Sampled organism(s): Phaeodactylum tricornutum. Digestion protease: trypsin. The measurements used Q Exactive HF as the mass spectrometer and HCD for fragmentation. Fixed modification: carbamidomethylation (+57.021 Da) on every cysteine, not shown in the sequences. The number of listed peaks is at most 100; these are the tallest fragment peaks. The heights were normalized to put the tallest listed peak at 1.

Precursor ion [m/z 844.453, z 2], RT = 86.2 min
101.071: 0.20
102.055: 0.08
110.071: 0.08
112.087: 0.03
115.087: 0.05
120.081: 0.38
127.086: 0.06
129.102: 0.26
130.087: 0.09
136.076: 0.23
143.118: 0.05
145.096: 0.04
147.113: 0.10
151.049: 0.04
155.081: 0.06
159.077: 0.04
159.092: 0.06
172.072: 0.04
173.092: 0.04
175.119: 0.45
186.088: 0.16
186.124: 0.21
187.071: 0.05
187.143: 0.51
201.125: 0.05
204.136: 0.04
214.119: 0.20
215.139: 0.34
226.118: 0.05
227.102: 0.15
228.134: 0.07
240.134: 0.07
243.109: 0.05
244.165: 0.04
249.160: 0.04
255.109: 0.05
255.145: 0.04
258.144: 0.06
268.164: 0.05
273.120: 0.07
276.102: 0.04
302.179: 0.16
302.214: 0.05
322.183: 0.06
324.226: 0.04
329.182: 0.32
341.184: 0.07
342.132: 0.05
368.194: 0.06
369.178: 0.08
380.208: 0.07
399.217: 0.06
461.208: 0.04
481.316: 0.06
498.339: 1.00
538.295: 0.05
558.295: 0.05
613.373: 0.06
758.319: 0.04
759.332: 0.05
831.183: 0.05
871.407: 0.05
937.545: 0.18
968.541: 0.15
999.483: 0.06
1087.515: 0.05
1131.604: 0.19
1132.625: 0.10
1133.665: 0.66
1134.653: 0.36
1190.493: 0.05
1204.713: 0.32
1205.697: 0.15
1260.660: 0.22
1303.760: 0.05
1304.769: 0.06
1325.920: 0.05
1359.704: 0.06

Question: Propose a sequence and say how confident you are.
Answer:
#1 TLNVEYNQLDPLLR (99%)

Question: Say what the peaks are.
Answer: {"101.071": "immonium Q", "102.055": "immonium E", "112.087": "immonium R-NH3", "136.076": "immonium Y", "175.119": "y1", "187.143": "a2", "215.139": "b2", "324.226": "internal PLL", "329.182": "b3", "481.316": "y4-NH3", "498.339": "y4", "613.373": "y5", "968.541": "y8", "1131.604": "y9", "1260.660": "y10"}

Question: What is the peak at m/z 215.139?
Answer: What appears at m/z 215.139 is b2, namely the first 2 residues (TL), charge 1+.

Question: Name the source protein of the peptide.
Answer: UTP-monosaccharide-1-phosphate uridylyltransferase (PHATRDRAFT_54493, B7FZ25), residues 318 to 331.

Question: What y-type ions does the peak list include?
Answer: y1, y4, y5, y8, y9 and y10.

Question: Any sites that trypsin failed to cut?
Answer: No site was missed.